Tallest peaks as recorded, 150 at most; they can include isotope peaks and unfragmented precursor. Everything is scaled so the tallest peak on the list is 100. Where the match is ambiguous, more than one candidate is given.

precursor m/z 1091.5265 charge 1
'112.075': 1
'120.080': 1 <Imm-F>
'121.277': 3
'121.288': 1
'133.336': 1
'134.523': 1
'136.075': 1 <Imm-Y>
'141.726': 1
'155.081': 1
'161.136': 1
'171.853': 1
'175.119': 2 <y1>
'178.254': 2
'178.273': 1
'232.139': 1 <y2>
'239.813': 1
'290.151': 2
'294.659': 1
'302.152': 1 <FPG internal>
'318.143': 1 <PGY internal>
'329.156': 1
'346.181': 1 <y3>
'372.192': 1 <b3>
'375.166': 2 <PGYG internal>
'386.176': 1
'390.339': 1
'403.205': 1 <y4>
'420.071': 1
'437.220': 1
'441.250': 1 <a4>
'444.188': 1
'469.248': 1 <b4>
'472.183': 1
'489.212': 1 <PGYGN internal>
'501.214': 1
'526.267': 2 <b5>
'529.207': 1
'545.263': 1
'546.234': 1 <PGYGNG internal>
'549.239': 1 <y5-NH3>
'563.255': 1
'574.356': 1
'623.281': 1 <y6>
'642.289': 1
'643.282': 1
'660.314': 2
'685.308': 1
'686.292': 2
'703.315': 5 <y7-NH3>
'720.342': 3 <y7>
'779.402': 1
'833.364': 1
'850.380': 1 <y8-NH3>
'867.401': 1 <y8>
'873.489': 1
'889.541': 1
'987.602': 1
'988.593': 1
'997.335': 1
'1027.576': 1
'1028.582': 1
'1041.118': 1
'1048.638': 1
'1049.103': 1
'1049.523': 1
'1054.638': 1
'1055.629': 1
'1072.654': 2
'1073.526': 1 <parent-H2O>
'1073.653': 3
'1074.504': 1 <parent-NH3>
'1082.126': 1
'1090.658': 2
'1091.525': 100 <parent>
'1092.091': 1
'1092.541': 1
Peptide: (pyro)-QLFPGYGNGR
Match confidence: 99%
Calculated mass: 1090.5196 Da
Matched intensity: 74%
Cleavages seen: 8 of 9
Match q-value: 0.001
From protein: E3 ubiquitin-protein ligase UHRF1 (UHRF1, Q96T88)
Protein positions: 784-793
Precursor neutral mass: 1090.519 Da
Residues the ladder does not order: Q1-L2

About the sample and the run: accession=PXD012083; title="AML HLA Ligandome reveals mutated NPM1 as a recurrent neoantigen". The origin of the sample is Homo sapiens. Recorded for this sample: clinical group: acute myeloid leukemia; extract: HLA-bound peptides (immunoprecipitation). No protease step here; the peptides were measured undigested. Peptide fragmentation: HCD.